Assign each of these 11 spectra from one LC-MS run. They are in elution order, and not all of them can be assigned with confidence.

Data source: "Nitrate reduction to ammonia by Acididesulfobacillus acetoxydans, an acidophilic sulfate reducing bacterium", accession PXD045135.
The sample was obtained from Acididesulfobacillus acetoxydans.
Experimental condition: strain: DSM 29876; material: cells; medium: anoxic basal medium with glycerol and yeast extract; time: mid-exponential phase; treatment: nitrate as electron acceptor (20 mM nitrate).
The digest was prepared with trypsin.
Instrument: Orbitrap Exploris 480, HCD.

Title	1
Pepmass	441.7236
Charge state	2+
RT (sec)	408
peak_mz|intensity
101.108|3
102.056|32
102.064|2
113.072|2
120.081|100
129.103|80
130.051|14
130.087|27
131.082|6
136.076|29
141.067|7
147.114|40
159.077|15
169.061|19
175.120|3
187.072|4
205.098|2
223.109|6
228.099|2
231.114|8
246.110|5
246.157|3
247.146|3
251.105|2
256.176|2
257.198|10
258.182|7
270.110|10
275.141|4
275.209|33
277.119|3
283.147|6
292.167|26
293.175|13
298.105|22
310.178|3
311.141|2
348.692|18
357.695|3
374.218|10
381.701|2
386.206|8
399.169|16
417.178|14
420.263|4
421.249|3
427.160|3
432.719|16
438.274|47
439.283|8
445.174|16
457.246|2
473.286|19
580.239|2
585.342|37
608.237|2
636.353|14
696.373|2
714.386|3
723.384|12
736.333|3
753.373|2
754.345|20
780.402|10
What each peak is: none
Likeliest peptide: no confident match

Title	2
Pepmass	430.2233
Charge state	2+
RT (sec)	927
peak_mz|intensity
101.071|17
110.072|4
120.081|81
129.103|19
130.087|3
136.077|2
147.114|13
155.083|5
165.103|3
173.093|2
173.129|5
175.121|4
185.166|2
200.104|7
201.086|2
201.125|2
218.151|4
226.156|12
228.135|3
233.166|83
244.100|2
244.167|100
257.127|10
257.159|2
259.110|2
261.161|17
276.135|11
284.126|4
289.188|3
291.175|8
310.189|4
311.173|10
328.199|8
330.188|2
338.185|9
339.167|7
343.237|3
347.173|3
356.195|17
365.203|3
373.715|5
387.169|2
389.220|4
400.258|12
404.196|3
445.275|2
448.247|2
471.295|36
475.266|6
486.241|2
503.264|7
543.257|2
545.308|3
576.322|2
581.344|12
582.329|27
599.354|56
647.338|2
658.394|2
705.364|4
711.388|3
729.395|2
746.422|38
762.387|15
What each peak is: 147.114 -> y(1), 218.151 -> y(2), 289.188 -> y(3), 445.275 -> y(5), 576.322 -> y(6), 705.364 -> y(7), 762.387 -> y(8), 155.083 -> b(2), 284.126 -> b(3), 129.103 -> y(1)-H2O, 130.087 -> y(1)-NH3, 201.125 -> y(2)-NH3
Likeliest peptide: PGEMGVAAK
Estimated confidence: 90%

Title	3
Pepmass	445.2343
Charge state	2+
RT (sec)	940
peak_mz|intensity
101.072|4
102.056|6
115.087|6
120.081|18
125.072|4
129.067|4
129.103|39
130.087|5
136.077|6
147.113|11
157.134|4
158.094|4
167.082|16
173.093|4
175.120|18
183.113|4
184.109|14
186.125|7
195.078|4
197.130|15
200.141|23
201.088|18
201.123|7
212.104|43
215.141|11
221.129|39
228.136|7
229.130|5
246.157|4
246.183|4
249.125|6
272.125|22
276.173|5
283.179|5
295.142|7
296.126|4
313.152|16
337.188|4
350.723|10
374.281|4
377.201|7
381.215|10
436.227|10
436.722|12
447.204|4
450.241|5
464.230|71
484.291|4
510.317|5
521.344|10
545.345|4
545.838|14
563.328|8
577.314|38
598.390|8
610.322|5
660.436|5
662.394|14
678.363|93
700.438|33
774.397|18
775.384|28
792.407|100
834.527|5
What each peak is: 175.120 -> y(1), 246.157 -> y(2), 377.201 -> y(3), 464.230 -> y(4), 577.314 -> y(5), 678.363 -> y(6), 792.407 -> y(7), 212.104 -> b(2), 313.152 -> b(3), 158.094 -> y(1)-NH3, 229.130 -> y(2)-NH3, 447.204 -> y(4)-NH3, 774.397 -> y(7)-H2O, 775.384 -> y(7)-NH3, 195.078 -> b(2)-NH3, 295.142 -> b(3)-H2O, 296.126 -> b(3)-NH3, 184.109 -> a(2), 436.227 -> precursor-H2O(2+), 436.722 -> precursor-NH3(2+), 183.113 -> int LS-H2O, 197.130 -> int TL-H2O, 201.123 -> int LS, 215.141 -> int TL
Likeliest peptide: PNTLSMAR
Estimated confidence: 99%

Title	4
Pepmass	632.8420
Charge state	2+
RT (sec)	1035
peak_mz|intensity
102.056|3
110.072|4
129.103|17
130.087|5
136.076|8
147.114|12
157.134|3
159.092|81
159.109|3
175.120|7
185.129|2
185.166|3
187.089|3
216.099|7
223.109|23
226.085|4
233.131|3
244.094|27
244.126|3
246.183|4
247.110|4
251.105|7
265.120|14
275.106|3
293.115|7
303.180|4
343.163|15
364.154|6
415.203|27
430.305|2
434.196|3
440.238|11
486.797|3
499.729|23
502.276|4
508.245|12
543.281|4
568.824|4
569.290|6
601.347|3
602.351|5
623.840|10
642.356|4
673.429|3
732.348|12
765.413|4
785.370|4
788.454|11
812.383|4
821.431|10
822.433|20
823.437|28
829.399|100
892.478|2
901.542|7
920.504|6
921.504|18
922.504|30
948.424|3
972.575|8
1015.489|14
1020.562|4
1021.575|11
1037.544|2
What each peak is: 147.114 -> y(1), 246.183 -> y(2), 430.305 -> y(4), 673.429 -> y(6), 788.454 -> y(7), 901.542 -> y(8), 972.575 -> y(9), 486.797 -> y(9)(2+), 293.115 -> b(2), 364.154 -> b(3), 129.103 -> y(1)-H2O, 130.087 -> y(1)-NH3, 275.106 -> b(2)-H2O, 102.056 -> a(1), 265.120 -> a(2), 623.840 -> precursor-H2O(2+), 136.076 -> Imm-Y
Likeliest peptide: EYAIDKDALVK
Estimated confidence: 90%

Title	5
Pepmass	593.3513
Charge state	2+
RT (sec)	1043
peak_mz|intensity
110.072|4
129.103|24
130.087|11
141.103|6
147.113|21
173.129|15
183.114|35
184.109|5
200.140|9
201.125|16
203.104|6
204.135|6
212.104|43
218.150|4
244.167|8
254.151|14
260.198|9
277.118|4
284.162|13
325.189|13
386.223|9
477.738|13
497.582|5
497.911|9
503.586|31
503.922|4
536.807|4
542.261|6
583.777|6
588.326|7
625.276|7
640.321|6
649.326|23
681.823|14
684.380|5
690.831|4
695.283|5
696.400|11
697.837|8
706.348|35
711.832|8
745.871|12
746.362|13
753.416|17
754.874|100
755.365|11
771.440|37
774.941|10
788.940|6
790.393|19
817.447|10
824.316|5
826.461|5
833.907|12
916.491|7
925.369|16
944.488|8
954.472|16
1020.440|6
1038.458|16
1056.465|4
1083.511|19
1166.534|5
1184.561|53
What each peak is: 771.440 -> y(6), 386.223 -> y(6)(2+), 536.807 -> y(9)(2+), 201.125 -> b(2), 753.416 -> y(6)-H2O, 183.114 -> b(2)-H2O, 284.162 -> b(3)-H2O, 173.129 -> a(2)
Likeliest peptide: LSTLPIKEER
Estimated confidence: 35%
Other possibilities: KPWRQKGTGK, probability 5%
Different peptides fit this precursor.

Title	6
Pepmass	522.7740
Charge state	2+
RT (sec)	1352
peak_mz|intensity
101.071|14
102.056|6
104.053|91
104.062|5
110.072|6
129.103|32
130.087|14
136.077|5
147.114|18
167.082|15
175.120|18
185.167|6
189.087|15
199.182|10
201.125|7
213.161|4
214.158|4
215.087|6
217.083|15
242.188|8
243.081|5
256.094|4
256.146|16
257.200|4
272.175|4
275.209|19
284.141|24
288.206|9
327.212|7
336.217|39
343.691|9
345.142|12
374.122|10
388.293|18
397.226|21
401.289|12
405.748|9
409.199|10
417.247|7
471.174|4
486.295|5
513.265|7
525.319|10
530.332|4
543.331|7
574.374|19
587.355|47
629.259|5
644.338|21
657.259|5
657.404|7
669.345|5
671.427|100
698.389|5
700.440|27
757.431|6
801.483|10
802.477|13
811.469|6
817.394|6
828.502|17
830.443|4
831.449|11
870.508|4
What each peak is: 147.114 -> y(1), 275.209 -> y(2), 388.293 -> y(3), 574.374 -> y(4), 671.427 -> y(5), 336.217 -> y(5)(2+), 802.477 -> y(6), 243.081 -> b(2), 374.122 -> b(3), 471.174 -> b(4), 657.259 -> b(5), 129.103 -> y(1)-H2O, 130.087 -> y(1)-NH3, 257.200 -> y(2)-H2O, 215.087 -> a(2), 629.259 -> a(5), 242.188 -> int LK, 256.146 -> int PW-CO, 284.141 -> int PW, 397.226 -> int PWL, 525.319 -> int PWLK, 102.056 -> Imm-E, 104.053 -> Imm-M
Likeliest peptide: (pyro)-EMMPWLKK
Estimated confidence: 75%

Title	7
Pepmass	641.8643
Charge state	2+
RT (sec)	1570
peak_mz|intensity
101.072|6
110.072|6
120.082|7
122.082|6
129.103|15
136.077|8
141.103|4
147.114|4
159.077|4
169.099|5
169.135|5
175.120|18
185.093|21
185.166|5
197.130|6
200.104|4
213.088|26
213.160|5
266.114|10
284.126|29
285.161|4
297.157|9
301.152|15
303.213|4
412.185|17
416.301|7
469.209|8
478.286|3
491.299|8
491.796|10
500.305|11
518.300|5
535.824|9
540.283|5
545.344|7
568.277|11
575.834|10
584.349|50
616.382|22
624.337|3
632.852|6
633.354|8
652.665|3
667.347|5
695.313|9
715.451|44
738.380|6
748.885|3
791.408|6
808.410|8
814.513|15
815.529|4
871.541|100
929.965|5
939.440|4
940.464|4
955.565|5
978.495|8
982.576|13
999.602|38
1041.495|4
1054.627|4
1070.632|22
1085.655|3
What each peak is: 175.120 -> y(1), 303.213 -> y(2), 416.301 -> y(3), 545.344 -> y(4), 616.382 -> y(5), 715.451 -> y(6), 814.513 -> y(7), 871.541 -> y(8), 999.602 -> y(9), 500.305 -> y(9)(2+), 1070.632 -> y(10), 535.824 -> y(10)(2+), 584.349 -> y(11)(2+), 213.088 -> b(2), 284.126 -> b(3), 412.185 -> b(4), 469.209 -> b(5), 568.277 -> b(6), 667.347 -> b(7), 738.380 -> b(8), 982.576 -> y(9)-NH3, 491.299 -> y(9)-H2O(2+), 491.796 -> y(9)-NH3(2+), 575.834 -> y(11)-NH3(2+), 266.114 -> b(3)-H2O, 185.093 -> a(2), 540.283 -> a(6), 632.852 -> precursor-H2O(2+), 633.354 -> precursor-NH3(2+), 141.103 -> int PA-CO, 169.099 -> int PA, 200.104 -> int AQ, 297.157 -> int PAQ, 101.072 -> Imm-Q
Likeliest peptide: DPAQGVVAELKR
Estimated confidence: 99%

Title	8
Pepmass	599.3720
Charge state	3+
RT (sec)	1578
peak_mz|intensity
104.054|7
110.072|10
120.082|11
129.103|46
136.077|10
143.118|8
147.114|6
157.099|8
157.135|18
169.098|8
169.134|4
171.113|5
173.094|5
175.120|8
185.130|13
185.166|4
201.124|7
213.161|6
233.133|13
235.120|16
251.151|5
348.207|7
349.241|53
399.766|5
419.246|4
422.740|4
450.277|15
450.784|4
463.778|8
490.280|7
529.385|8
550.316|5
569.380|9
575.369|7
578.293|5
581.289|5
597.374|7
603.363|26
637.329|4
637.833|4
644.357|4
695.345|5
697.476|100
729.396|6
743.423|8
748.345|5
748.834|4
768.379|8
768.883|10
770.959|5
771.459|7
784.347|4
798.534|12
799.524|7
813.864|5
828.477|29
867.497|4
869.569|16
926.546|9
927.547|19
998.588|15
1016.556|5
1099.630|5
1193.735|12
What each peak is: 147.114 -> y(1), 529.385 -> y(4), 697.476 -> y(6), 349.241 -> y(6)(2+), 798.534 -> y(7), 399.766 -> y(7)(2+), 869.569 -> y(8), 1193.735 -> y(12), 597.374 -> y(12)(2+), 185.130 -> b(2), 490.280 -> b(5), 603.363 -> b(6), 771.459 -> b(8), 828.477 -> b(9), 927.547 -> b(10), 998.588 -> b(11), 1099.630 -> b(12), 550.316 -> b(12)(2+), 129.103 -> y(1)-H2O, 157.135 -> a(2), 575.369 -> a(6), 143.118 -> int VA-CO, 157.099 -> int GV, 169.098 -> int AP, 171.113 -> int VA, 173.094 -> int AT, 235.120 -> int PH, 251.151 -> int HI, 348.207 -> int PHI, 419.246 -> int IAPH, 110.072 -> Imm-H
Likeliest peptide: AIAPHIPAGVATPAILRK
Estimated confidence: 99%

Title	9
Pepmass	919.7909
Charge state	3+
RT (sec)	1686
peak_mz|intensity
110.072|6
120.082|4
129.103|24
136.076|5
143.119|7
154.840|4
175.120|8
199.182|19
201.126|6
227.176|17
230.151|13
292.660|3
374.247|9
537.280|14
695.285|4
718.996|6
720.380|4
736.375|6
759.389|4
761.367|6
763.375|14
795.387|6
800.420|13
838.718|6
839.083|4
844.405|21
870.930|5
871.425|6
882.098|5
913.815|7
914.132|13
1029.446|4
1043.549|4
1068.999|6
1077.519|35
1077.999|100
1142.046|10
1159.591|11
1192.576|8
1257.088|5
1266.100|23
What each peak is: 175.120 -> y(1), 537.280 -> y(5), 763.375 -> y(14)(2+), 871.425 -> y(16)(2+), 1029.446 -> y(19)(2+), 1077.999 -> y(20)(2+), 1142.046 -> y(21)(2+), 1192.576 -> y(22)(2+), 1266.100 -> y(23)(2+), 844.405 -> y(23)(3+), 882.098 -> y(24)(3+), 227.176 -> b(2), 374.247 -> b(3), 1068.999 -> y(20)-H2O(2+), 1257.088 -> y(23)-H2O(2+), 199.182 -> a(2), 914.132 -> precursor-NH3(3+), 230.151 -> int TK, 120.082 -> Imm-F, 136.076 -> Imm-Y
Likeliest peptide: IIFTKPNSDTDGRVIGQ(deam)MMDGYAAR
Estimated confidence: 75%

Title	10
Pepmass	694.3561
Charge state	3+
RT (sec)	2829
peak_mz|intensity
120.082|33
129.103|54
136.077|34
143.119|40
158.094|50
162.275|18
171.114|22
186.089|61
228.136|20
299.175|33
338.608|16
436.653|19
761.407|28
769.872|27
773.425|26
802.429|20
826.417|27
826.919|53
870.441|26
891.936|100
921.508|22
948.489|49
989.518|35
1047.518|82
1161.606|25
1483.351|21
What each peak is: 773.425 -> y(8), 769.872 -> y(15)(2+), 826.417 -> y(16)(2+), 891.936 -> y(17)(2+), 948.489 -> y(18)(2+), 186.089 -> b(2), 299.175 -> b(3), 158.094 -> a(2), 826.919 -> y(16)(2+) isotope
Likeliest peptide: NAIMIDDIIDTAGTIAQGAR plus a sodium ion in place of a proton (+21.982 Da), site not determined
Estimated confidence: 30%

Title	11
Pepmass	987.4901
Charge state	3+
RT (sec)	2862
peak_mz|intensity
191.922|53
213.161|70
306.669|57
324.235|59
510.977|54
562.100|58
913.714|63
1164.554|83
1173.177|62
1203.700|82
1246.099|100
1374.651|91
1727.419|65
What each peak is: 1164.554 -> y(20)(2+), 1246.099 -> y(21)(2+), 1374.651 -> y(23)(2+), 213.161 -> b(2)
Likeliest peptide: VLAWYDNEWGYSN(deam)RVVDLAAYVAER
Estimated confidence: 25%
Other possibilities: VLAWYDN(deam)EWGYSNRVVDLAAYVAER, probability 25%
Localization is not certain.